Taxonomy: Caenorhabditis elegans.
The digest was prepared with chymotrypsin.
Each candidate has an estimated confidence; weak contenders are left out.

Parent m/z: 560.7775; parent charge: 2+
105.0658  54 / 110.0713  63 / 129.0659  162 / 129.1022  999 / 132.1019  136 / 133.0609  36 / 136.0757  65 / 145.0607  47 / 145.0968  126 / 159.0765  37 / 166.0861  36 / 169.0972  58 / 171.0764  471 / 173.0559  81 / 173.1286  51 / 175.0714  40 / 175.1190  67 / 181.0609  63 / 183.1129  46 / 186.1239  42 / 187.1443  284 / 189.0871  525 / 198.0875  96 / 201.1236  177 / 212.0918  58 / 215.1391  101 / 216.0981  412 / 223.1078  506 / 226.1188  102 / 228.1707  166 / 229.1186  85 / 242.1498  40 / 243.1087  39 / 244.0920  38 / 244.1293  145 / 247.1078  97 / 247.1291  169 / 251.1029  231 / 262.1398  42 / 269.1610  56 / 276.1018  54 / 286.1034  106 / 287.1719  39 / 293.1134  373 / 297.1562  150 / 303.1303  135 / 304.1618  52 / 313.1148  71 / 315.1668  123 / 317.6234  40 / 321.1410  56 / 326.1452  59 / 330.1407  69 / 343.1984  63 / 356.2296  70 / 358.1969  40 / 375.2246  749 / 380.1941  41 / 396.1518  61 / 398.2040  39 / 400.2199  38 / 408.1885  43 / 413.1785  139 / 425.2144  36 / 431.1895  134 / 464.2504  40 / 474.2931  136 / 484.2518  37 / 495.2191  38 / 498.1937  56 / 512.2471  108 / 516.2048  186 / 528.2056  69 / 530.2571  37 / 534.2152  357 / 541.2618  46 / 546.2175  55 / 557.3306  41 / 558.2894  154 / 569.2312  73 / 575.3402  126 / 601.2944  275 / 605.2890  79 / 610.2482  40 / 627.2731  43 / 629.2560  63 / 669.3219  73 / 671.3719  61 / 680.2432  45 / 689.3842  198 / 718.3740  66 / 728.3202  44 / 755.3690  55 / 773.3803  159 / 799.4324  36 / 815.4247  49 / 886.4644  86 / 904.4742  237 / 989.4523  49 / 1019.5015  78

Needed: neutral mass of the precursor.
First m/z − 1.00728, then × 2: 1119.540 Da.

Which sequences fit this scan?
  TDSQNTVKDL, 0.99

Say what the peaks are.
132.10 = y1, 189.09 = a2, 229.12 = y2-H2O, 247.13 = y2, 286.10 = b3-H2O, 297.16 = int. NTV-H2O, 315.17 = int. NTV, 330.14 = int. SQN, 343.20 = int. VKD, 358.20 = y3-NH3, 375.22 = y3, 400.22 = y7-H2O++, 431.19 = int. SQNT, 474.29 = y4, 528.21 = b5-H2O, 546.22 = b5, 557.33 = y5-H2O, 575.34 = y5, 629.26 = b6-H2O, 671.37 = y6-H2O, 689.38 = y6, 728.32 = b7-H2O, 799.43 = y7-H2O, 886.46 = y8-H2O, 904.47 = y8, 989.45 = b9, 1019.50 = y9

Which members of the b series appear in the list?
b5 and b9.

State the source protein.
WSN domain-containing protein (CELE_W03F11.4, O01777), residues 611 to 620.